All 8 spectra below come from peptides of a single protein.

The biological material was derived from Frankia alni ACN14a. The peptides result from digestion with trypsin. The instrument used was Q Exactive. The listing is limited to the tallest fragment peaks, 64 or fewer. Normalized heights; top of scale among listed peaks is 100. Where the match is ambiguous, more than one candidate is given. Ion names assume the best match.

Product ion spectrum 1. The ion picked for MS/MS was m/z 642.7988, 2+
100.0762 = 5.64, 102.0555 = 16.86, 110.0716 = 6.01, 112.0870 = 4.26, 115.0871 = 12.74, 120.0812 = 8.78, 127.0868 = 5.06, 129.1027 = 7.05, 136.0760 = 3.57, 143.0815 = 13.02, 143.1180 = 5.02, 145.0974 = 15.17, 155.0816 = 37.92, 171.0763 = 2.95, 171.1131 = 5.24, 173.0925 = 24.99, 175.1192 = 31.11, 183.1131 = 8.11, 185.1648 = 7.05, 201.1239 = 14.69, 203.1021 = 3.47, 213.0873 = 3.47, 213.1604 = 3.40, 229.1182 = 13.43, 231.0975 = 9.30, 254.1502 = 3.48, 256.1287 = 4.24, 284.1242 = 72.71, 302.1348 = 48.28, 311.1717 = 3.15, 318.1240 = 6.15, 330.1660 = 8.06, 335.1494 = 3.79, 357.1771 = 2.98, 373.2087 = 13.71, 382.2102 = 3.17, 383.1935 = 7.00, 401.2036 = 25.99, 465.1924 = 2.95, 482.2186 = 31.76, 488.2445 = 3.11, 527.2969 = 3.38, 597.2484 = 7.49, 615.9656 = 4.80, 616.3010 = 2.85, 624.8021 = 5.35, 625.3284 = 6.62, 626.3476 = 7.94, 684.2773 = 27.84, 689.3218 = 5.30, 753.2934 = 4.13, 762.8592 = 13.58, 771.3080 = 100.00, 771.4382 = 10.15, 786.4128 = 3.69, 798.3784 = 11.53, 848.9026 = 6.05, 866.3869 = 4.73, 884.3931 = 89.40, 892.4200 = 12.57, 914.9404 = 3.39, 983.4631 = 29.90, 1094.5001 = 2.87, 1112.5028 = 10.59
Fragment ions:
102.0555: imm(E)
112.0870: imm(R-NH3)
120.0812: imm(F)
145.0974: a2
155.0816: b2-H2O
173.0925: b2
175.1192: y1
183.1131: IS-H2O internal
185.1648: VI-CO internal
201.1239: IS internal
203.1021: TE-CO internal
213.0873: TE-H2O internal
213.1604: VI internal
229.1182: EV internal
231.0975: TE internal
284.1242: b3-H2O
302.1348: b3
318.1240: y2-NH3
330.1660: TEV internal
335.1494: y2
373.2087: a4
383.1935: b4-H2O
401.2036: b4
465.1924: y3-NH3
482.2186: y3
597.2484: y4
684.2773: y5
753.2934: y6-H2O
771.3080: y6
866.3869: y7-H2O
884.3931: y7
983.4631: y8
1094.5001: y9-H2O
1112.5028: y9
First choice: ATEVISSDFC(cam)R
Match probability: 0.99
Close rivals: none

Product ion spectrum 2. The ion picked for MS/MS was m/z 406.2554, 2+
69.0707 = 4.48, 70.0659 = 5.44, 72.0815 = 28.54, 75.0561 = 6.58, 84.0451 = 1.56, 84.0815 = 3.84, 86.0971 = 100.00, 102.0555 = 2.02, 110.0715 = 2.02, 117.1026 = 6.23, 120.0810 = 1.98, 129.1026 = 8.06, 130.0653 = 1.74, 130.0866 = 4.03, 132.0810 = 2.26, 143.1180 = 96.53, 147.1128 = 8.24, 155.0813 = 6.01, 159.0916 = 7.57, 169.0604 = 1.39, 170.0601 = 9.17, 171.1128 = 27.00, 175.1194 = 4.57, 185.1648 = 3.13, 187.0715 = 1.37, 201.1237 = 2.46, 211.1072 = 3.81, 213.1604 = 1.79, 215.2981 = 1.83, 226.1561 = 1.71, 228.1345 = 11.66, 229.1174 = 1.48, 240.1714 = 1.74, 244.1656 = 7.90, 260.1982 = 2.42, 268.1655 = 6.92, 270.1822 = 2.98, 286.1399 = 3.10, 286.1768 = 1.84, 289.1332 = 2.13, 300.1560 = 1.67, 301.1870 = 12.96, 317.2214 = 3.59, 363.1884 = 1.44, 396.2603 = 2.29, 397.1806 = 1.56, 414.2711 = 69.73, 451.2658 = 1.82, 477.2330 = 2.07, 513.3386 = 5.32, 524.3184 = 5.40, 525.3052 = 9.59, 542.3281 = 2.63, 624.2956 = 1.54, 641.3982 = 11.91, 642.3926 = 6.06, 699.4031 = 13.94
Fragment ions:
70.0659: imm(P)
72.0815: imm(V)
84.0451: imm(Q-NH3)
84.0815: imm(K-NH3)
86.0971: imm(L/I)
129.1026: y1-H2O
130.0866: y1-NH3
143.1180: a2
147.1128: y1
155.0813: PG internal
171.1128: b2
185.1648: IV-CO internal
213.1604: IV internal
228.1345: VQ internal
260.1982: y2
268.1655: PGL internal
270.1822: b3
317.2214: y3
396.2603: y4-H2O
414.2711: y4
525.3052: y5-NH3
542.3281: y5
641.3982: y6
First choice: GIVQPGLK
Match probability: 0.99
Close rivals: none
Apparently also in the isolation window: IGEVIGPK, 2+, precursor 406.75. Ions: y2 244.1656, b3 300.1560, y3 301.1870, y5 513.3386, y7 699.4031

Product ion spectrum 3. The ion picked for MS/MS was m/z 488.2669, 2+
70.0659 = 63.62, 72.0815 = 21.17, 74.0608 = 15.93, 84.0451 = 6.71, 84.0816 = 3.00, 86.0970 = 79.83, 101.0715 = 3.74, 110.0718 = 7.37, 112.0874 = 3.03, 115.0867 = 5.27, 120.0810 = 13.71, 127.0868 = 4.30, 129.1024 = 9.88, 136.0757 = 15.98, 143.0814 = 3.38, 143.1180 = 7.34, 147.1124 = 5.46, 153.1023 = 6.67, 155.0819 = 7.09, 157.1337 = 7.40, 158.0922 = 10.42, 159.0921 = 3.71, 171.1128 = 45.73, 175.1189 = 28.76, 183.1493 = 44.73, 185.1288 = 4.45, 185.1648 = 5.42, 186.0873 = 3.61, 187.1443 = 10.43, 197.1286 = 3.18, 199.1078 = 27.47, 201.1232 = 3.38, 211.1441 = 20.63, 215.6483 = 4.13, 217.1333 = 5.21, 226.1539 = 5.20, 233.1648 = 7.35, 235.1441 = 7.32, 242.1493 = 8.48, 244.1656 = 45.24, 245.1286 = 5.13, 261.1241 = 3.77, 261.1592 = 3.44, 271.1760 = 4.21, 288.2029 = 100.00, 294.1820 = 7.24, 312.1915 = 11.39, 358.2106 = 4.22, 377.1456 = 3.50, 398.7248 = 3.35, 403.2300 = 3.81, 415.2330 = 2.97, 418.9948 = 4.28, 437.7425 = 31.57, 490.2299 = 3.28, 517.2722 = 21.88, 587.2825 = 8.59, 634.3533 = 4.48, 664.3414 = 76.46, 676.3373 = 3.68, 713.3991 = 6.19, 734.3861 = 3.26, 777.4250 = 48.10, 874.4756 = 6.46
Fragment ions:
70.0659: imm(P)
74.0608: a1
86.0970: imm(L/I)
112.0874: imm(R-NH3)
120.0810: imm(F)
158.0922: y1-NH3
171.1128: a2
175.1189: y1
183.1493: PL-CO internal
199.1078: b2
211.1441: PL internal
233.1648: LF-CO internal
261.1592: LF internal
271.1760: y2-NH3
288.2029: y2
294.1820: b3-H2O
312.1915: b3
358.2106: PLF internal
377.1456: FND internal
403.2300: y3
437.7425: y7++
490.2299: LFND internal
517.2722: y4
587.2825: PLFND internal
664.3414: y5
777.4250: y6
874.4756: y7
First choice: TPLFNDLR
Match probability: 0.99
Close rivals: none

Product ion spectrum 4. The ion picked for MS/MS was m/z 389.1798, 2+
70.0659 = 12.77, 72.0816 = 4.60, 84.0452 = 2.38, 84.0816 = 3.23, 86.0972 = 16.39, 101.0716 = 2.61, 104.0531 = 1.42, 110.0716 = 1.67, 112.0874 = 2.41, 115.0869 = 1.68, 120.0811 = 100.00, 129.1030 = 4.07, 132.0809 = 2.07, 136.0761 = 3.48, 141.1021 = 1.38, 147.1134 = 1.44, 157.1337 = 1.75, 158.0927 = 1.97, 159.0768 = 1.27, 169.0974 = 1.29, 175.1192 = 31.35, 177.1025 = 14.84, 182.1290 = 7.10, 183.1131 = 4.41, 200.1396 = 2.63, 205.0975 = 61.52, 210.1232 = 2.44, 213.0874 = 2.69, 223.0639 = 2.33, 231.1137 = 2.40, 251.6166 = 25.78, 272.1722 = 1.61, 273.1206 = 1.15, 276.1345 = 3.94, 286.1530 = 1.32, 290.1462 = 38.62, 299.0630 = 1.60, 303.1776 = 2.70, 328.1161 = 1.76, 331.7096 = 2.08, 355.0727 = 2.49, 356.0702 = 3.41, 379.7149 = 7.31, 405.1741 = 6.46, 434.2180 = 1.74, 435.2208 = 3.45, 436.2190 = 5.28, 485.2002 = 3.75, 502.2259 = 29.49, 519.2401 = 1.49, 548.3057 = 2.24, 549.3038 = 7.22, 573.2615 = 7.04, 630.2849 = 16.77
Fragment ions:
70.0659: imm(P)
112.0874: imm(R-NH3)
120.0811: imm(F)
141.1021: AP-CO internal
158.0927: y1-NH3
169.0974: AP internal
175.1192: y1
177.1025: a2
205.0975: b2
213.0874: PD internal
251.6166: y4++
273.1206: y2-NH3
276.1345: b3
290.1462: y2
328.1161: PDD internal
405.1741: y3
485.2002: y4-NH3
502.2259: y4
573.2615: y5
630.2849: y6
First choice: FGAPDDR
Match probability: 0.99
Close rivals: none

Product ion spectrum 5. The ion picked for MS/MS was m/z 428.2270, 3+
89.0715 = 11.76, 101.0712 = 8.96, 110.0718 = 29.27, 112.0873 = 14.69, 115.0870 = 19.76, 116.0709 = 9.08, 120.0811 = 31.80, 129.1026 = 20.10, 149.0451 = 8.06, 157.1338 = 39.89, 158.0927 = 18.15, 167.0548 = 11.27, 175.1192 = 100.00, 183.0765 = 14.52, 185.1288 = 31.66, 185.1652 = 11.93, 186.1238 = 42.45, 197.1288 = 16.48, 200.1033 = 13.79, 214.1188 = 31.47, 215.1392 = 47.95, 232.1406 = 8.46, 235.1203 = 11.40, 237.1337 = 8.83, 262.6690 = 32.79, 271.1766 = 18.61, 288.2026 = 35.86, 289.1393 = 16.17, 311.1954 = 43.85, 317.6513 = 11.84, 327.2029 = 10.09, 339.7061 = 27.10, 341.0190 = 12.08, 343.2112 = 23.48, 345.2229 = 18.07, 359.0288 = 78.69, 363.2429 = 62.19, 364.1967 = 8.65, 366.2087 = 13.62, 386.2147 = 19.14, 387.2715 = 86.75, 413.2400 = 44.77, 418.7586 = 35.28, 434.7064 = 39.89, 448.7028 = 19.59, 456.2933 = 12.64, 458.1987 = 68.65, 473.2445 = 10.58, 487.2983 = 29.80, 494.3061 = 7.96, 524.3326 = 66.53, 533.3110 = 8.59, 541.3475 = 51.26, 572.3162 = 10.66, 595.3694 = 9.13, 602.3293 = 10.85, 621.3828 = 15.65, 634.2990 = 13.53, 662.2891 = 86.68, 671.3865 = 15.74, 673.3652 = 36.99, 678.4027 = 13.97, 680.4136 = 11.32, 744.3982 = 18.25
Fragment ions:
110.0718: imm(H)
112.0873: imm(R-NH3)
120.0811: imm(F)
158.0927: y1-NH3
175.1192: y1
235.1203: PH internal
237.1337: HV internal
262.6690: y4++
271.1766: y2-NH3
288.2026: y2
311.1954: y5++
339.7061: y6++
387.2715: y3
413.2400: y7++
448.7028: b8++
458.1987: b4
524.3326: y4
621.3828: y5
634.2990: a6
662.2891: b6
678.4027: y6
First choice: ADRDFGPHVLR
Match probability: 0.99
Close rivals: none

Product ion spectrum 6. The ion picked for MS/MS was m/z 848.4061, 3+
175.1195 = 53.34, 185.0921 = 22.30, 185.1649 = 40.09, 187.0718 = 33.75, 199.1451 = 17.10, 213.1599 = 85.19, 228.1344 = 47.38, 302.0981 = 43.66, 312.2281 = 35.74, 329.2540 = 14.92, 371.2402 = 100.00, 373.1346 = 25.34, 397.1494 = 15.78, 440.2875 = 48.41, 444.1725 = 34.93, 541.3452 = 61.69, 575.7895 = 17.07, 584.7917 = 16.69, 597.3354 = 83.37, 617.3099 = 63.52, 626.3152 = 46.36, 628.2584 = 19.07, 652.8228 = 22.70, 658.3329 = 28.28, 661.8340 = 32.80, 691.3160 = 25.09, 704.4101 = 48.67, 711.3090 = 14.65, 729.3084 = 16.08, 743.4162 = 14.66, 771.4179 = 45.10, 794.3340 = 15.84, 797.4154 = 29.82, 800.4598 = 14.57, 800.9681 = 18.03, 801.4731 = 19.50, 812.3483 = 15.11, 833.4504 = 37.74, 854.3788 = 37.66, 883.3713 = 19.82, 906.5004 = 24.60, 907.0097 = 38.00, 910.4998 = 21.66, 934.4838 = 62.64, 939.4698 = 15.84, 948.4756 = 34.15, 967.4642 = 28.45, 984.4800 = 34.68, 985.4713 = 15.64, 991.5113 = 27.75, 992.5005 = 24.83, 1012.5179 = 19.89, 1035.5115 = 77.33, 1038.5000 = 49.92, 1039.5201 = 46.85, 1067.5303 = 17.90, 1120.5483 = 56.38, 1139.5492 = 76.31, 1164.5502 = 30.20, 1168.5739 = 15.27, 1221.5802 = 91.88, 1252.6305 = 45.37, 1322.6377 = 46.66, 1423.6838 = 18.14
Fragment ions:
175.1195: y1
371.2402: y3
541.3452: y5
652.8228: b11-H2O++
658.3329: b5
661.8340: b11++
704.4101: y6
771.4179: b6
833.4504: y7
934.4838: b7
948.4756: y8
991.5113: b8
1035.5115: y9
1120.5483: b9
1164.5502: y10
1221.5802: b10
1322.6377: b11
1423.6838: y13
First choice: VRELC(cam)LYGETTGESDEYGLPVR
Match probability: 0.99
Close rivals: none

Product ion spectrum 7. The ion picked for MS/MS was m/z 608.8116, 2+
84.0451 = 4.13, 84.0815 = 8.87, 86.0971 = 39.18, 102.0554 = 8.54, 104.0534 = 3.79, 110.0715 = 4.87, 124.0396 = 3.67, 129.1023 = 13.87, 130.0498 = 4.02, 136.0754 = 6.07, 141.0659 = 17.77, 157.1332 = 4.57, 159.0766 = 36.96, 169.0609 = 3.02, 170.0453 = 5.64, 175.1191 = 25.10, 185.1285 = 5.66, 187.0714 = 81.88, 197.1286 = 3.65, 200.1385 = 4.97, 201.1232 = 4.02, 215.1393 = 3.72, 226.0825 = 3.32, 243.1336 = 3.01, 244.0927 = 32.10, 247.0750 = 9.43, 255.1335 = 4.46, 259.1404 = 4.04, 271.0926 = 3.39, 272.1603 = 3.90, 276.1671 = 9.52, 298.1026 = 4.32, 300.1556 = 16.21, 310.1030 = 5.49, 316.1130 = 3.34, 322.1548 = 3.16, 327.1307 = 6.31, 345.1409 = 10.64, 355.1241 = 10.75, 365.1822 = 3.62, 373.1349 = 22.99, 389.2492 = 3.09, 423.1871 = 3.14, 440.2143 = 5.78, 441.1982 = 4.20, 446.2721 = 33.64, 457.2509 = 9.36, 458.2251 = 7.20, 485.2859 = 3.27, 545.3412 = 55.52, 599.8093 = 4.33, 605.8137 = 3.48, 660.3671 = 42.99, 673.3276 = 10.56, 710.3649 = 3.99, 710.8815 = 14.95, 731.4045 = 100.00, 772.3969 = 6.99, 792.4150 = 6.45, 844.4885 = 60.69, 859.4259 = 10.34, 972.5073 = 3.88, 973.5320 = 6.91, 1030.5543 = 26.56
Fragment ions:
84.0451: imm(E-H2O)
86.0971: imm(L/I)
102.0554: imm(E)
157.1332: IA-CO internal
159.0766: a2
169.0609: b2-H2O
175.1191: y1
185.1285: IA internal
187.0714: b2
197.1286: IT-H2O internal
215.1393: IT internal
226.0825: b3-H2O
243.1336: EI internal
244.0927: b3
259.1404: y2-NH3
272.1603: GIT internal
276.1671: y2
298.1026: EGE-H2O internal
300.1556: GEI internal
316.1130: EGE internal
345.1409: a4
355.1241: b4-H2O
373.1349: b4
389.2492: y3
446.2721: y4
545.3412: y5
599.8093: precursor-H2O++
660.3671: y6
731.4045: y7
844.4885: y8
973.5320: y9
1030.5543: y10
First choice: GEGEIADVGITR
Match probability: 0.99
Close rivals: none

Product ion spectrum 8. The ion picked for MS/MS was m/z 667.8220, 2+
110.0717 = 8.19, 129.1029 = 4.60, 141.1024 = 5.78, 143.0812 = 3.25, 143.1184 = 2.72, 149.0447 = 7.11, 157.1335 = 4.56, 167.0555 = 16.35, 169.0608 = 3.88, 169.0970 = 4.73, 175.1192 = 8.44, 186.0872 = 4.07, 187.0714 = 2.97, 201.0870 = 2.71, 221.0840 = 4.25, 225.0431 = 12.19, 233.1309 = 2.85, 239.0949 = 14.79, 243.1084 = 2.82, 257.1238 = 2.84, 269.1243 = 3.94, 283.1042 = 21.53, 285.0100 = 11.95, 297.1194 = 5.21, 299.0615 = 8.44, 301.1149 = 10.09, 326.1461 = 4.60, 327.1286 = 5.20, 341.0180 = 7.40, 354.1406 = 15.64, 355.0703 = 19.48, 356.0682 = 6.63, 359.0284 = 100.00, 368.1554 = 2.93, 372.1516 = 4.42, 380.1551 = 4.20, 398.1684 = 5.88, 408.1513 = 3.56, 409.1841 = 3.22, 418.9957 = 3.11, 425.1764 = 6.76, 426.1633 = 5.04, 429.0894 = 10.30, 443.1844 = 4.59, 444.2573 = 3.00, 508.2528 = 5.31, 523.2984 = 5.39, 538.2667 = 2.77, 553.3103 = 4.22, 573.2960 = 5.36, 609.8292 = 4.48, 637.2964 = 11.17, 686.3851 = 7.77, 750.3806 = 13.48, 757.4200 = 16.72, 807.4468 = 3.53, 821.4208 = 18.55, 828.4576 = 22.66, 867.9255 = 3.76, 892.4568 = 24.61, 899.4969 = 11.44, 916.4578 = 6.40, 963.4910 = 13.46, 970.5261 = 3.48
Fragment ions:
169.0608: b2-H2O
175.1192: y1
187.0714: b2
243.1084: GNA internal
257.1238: NAA internal
283.1042: b3-H2O
301.1149: b3
354.1406: b4-H2O
372.1516: b4
409.1841: y3
425.1764: b5-H2O
426.1633: b5-NH3
443.1844: b5
444.2573: y4-CH4SO
508.2528: y4
573.2960: y5-CH4SO
637.2964: y5
686.3851: y6-CH4SO
750.3806: y6
757.4200: y7-CH4SO
821.4208: y7
828.4576: y8-CH4SO
892.4568: y8
899.4969: y9-CH4SO
963.4910: y9
970.5261: y10-CH4SO
First choice: EGNAAAALEVM(ox)SR
Match probability: 0.99
Close rivals: none

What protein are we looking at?
Serine/threonine protein phosphatase (FRAAL0280, Q0RTY8).

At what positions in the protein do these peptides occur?
ATEVISSDFCR (60-70), ADRDFGPHVLR (150-160), GEGEIADVGITR (186-197), TPLFNDLR (198-205), VRELCLYGETTGESDEYGLPVR (364-385), EGNAAAALEVMSR (514-526), FGAPDDR (597-603), GIVQPGLK (815-822).

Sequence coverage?
The peptides include 92 of the 900 residues of the protein (10%).